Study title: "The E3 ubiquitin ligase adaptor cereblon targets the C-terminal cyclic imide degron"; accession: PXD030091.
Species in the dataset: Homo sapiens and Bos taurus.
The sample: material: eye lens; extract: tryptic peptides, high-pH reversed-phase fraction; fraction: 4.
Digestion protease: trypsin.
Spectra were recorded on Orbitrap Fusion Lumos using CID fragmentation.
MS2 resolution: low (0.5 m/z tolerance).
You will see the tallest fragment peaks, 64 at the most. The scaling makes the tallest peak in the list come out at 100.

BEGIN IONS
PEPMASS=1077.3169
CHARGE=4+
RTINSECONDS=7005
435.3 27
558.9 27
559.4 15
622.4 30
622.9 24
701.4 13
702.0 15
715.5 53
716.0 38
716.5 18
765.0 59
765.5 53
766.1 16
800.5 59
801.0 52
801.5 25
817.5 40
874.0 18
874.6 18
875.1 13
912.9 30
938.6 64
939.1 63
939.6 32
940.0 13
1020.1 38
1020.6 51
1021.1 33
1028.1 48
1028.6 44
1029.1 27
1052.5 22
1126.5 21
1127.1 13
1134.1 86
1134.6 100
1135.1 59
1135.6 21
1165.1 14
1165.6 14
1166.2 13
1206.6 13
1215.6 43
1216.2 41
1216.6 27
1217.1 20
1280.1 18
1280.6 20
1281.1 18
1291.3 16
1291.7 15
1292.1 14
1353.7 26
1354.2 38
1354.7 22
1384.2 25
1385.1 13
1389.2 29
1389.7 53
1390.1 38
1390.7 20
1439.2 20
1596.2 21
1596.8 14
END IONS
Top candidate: (+229.16)-SVK(+229.16)VEN(+0.98)GAWVAFEYPDFQGQQFILEK(+229.16)GDYPR
Confidence: 0.50
Other possibilities: (+229.16)-SVK(+229.16)VENGAWVAFEYPDFQGQQFILEK(+229.16)GDYPR selected as M+1 - 0.10; (+229.16)-SVK(+229.16)VENGAWVAFEYPDFQGQ(+0.98)QFILEK(+229.16)GDYPR - 0.05; (+229.16)-SVK(+229.16)VENGAWVAFEYPDFQGQQ(+0.98)FILEK(+229.16)GDYPR - 0.05
Annotated peaks for the leading candidate: 435.3 (y3), 558.9 (b6^2), 622.9 (b8^2), 716.0 (b9^2), 765.5 (b10^2), 801.0 (b11^2), 874.6 (b12^2), 939.1 (b13^2), 1020.6 (b14^2), 1028.1 (y15^2), 1126.5 (b16^2), 1134.1 (y17^2), 1206.6 (y8), 1215.6 (y18^2), 1280.6 (y19^2), 1354.2 (y20^2), 1389.7 (y21^2), 1439.2 (y22^2), 1596.2 (y25^2)